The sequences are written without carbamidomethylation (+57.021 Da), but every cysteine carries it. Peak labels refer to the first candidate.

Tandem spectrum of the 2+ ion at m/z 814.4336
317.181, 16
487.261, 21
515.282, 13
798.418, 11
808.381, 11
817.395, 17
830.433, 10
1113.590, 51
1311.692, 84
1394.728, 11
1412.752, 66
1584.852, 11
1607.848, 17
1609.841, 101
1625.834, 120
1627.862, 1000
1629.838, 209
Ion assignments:
  317.18 b3
  487.26 y4
  515.28 b5
  830.43 y7
  1113.59 y10
  1311.69 y12
  1394.73 y13-H2O
  1412.75 y13
  1627.86 prec
First choice: SKTPTPSVETLPQSR
Confidence: very likely
PTMs: none; Matched intensity: 72%; Bonds covered: 5 of 14; Source protein: Calmodulin-regulated spectrin-associated protein 1 (Camsap1, A2AHC3); Organism: Mus musculus; Observed mass: 1626.853 Da; Residues whose order the peaks leave open: S1-K2, P4-T5, P6-V8, E9-L11, P12-R15

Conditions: The origin of the sample is Mus musculus. Experimental condition: extract: BONCAT-labelled protein enrichment (DBCO beads). Enzyme used for proteolysis: trypsin. Measured on timsTOF Pro.